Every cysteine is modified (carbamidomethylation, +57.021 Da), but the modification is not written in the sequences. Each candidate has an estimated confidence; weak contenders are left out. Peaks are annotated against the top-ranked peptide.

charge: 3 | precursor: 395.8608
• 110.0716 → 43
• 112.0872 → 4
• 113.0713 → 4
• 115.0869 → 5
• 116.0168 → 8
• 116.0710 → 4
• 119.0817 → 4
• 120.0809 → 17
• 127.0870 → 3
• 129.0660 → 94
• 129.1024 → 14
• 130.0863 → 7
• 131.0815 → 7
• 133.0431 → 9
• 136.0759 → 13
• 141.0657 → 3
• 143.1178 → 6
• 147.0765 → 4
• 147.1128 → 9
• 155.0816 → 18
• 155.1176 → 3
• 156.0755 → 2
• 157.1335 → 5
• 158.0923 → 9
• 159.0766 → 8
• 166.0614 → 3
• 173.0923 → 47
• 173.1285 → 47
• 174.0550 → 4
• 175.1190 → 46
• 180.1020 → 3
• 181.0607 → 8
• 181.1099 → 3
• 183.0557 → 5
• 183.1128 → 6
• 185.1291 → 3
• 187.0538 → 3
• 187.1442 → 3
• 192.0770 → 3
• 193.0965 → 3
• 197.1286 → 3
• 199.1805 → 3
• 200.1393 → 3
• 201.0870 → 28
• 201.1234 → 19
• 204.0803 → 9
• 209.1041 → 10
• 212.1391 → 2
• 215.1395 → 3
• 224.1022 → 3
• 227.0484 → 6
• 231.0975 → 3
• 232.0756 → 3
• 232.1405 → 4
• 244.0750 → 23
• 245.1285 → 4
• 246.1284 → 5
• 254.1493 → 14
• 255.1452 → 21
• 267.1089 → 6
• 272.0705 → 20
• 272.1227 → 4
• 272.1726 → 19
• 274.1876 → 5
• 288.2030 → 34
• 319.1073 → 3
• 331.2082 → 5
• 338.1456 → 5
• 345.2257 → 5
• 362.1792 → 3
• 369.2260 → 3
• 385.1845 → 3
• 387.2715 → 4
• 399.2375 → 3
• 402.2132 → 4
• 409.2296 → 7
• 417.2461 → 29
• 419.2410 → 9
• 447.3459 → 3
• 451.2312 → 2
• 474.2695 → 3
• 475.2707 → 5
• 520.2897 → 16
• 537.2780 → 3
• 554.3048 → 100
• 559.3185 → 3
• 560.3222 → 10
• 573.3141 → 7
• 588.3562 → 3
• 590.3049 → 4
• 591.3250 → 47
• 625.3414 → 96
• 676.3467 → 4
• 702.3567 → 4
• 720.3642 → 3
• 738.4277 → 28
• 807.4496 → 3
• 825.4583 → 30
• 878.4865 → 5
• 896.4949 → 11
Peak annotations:
175.1190 → y1 +R
288.2030 → y2 +L
417.2461 → y3 +E
554.3048 → y4 +H
625.3414 → y5 +A
738.4277 → y6 +L
825.4583 → y7 +S
896.4949 → y8 +A
158.0923 → y1-NH3
399.2375 → y3-H2O
537.2780 → y4-NH3
807.4496 → y7-H2O
878.4865 → y8-H2O
272.0705 → b2-H2O
319.1073 → int. CAS
338.1456 → int. AHE
451.2312 → int. LAHE
110.0716 → Imm-H
112.0872 → Imm-R-NH3
133.0431 → Imm-C(cam)
Rank 1: ECASLAHELR
Reliability: 99%
Theoretical neutral mass: 1184.5608 Da; Intensity explained: 40%

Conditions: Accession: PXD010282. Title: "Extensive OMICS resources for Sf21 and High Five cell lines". The study covers Spodoptera frugiperda and Trichoplusia ni. The proteins underwent trypsin digestion. Fragment m/z values are singly charged equivalents where a charge could be assigned, and as recorded otherwise.